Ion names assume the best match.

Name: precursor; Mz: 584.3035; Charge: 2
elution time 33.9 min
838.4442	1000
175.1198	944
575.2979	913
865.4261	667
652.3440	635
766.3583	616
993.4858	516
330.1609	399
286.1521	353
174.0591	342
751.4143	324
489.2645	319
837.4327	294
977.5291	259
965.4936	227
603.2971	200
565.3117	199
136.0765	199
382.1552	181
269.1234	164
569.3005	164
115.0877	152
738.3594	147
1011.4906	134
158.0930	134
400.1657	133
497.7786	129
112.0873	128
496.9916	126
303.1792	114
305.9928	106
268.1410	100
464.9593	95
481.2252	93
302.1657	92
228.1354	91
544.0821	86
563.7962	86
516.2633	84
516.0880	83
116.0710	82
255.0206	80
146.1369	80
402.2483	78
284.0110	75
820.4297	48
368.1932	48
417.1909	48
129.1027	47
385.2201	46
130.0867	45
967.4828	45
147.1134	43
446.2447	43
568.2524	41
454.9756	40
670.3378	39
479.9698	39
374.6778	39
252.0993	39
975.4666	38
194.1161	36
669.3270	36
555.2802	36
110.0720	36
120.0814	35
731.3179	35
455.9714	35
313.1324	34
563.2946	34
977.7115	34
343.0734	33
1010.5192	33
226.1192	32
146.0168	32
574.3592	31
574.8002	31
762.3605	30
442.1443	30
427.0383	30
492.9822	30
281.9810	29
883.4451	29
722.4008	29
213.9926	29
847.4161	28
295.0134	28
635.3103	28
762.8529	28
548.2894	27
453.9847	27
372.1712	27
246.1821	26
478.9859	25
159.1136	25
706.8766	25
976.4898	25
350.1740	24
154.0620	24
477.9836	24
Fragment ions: 175.1198 is y1, 303.1792 is y2, 402.2483 is y3, 565.3117 is y4, 652.3440 is y5, 751.4143 is y6, 838.4442 is y7, 497.7786 is y8(2+), 174.0591 is b1, 330.1609 is b2, 417.1909 is b3, 516.2633 is b4, 603.2971 is b5, 766.3583 is b6, 865.4261 is b7, 993.4858 is b8, 158.0930 is y1-NH3, 286.1521 is y2-NH3, 385.2201 is y3-NH3, 548.2894 is y4-NH3, 820.4297 is y7-H2O, 977.5291 is y8-NH3, 489.2645 is y8-NH3(2+), 313.1324 is b2-NH3, 400.1657 is b3-NH3, 374.6778 is b6-H2O(2+), 847.4161 is b7-H2O, 302.1657 is a2, 738.3594 is a6, 837.4327 is a7, 965.4936 is a8, 575.2979 is parent-H2O(2+), 228.1354 is internal VQ, 350.1740 is internal VSY, 112.0873 is Imm-R-NH3, 136.0765 is Imm-Y
Putative peptide: (ac)-MRSVSYVQR (0.99)
PTMs: acetylation on the N-terminus
Mass error: +5.0 ppm
Intensity explained: 74%
Bonds covered: 8 of 8
Source protein: KICSTOR complex protein ITFG2 (ITFG2, Q969R8)
Neutral mass: 1166.592 Da
Order taken from the database: none

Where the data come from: The sample material stems from Homo sapiens. The protein sample was treated with trypsin for digestion. Fragmented using HCD.